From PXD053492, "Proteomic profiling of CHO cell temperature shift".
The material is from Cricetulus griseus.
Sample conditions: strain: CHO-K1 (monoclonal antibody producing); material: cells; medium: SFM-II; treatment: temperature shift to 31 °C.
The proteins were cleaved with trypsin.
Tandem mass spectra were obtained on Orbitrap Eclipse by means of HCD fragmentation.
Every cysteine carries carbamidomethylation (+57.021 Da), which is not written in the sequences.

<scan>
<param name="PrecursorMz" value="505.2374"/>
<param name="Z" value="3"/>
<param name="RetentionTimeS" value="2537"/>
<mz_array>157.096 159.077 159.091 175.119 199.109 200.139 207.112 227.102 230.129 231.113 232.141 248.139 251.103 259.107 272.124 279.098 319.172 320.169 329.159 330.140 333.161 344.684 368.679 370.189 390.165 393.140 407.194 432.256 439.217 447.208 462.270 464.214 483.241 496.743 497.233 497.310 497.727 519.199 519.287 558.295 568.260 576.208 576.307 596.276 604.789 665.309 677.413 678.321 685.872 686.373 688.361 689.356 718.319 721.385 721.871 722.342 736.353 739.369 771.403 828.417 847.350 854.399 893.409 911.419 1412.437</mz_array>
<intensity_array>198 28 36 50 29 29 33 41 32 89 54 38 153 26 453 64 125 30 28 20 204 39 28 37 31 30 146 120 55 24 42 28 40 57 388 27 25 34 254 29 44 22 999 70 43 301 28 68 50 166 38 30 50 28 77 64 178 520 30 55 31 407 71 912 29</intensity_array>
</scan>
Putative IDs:
1. ASFQDHGPEEQLR (0.90)
Chemical formula: C64H96N20O23
Precursor mass error: -3.5 ppm
Explained intensity: 6%
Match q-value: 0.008
Residues whose order the peaks leave open: A1-S2, Q4-D5, P8-L12
Assignments: 596.276 -> y10-NH3^2, 678.321 -> y11^2, 828.417 -> y7, 175.119 -> y1, 604.789 -> y10^2, 483.241 -> y8^2, 771.403 -> y6, 329.159 -> y5-NH3^2, 159.077 -> b2
Another precursor seems to contribute: VGDYGSLSGR/2 at m/z 505.75, with 157.096 -> b2, 232.141 -> y2, 272.124 -> b3, 319.172 -> y3, 432.256 -> y4, 519.287 -> y5, 576.307 -> y6, 739.369 -> y7, 854.399 -> y8, 911.419 -> y9